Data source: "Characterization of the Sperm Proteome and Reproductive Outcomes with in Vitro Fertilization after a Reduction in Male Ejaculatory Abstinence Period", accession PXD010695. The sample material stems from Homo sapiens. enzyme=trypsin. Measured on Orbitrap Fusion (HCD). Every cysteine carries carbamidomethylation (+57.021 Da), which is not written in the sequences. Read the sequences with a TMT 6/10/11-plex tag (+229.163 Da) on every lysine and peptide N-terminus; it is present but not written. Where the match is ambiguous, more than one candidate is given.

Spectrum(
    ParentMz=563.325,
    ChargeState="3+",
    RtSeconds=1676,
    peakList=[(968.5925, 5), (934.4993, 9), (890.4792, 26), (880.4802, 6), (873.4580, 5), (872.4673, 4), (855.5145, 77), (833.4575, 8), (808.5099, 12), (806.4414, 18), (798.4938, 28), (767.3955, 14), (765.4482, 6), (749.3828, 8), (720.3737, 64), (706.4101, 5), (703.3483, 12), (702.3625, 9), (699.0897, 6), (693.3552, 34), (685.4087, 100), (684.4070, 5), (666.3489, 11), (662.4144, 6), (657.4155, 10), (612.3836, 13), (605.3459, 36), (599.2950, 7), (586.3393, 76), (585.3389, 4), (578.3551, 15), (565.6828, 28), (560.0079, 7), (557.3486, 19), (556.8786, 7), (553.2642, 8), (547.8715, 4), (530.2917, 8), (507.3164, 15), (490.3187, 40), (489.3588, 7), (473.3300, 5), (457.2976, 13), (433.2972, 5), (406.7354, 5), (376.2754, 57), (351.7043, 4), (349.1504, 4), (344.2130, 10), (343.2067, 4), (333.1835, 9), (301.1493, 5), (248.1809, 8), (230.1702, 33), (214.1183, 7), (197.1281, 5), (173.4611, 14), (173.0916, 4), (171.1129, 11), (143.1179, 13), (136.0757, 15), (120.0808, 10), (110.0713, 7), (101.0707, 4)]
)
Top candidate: NLEVLGLDDNK (99%)
Mods: only the fixed ones; Formula: C68[13C]8H128N16[15N]2O24; Calculated monoisotopic mass: 1686.9558 Da; Bond coverage: 10 of 10; Source protein: Leucine-rich repeat and IQ domain-containing protein 4 (LRRIQ4, A6NIV6); Protein positions: 327-337
What each peak is: {"y1": 376.2754, "y2": 490.3187, "y3": 605.3459, "y4": 720.3737, "y5": 833.4575, "y6": 890.4792, "b1": 344.2130, "b2": 457.2976, "b3": 586.3393, "b4": 685.4087, "b5": 798.4938, "b6": 855.5145, "b7": 968.5925, "y4-H2O": 702.3625, "y4-NH3": 703.3483, "y6-H2O": 872.4673, "y6-NH3": 873.4580, "a4": 657.4155, "internal-LG-CO": 143.1179, "internal-LG": 171.1129, "cleaved tag": 230.1702}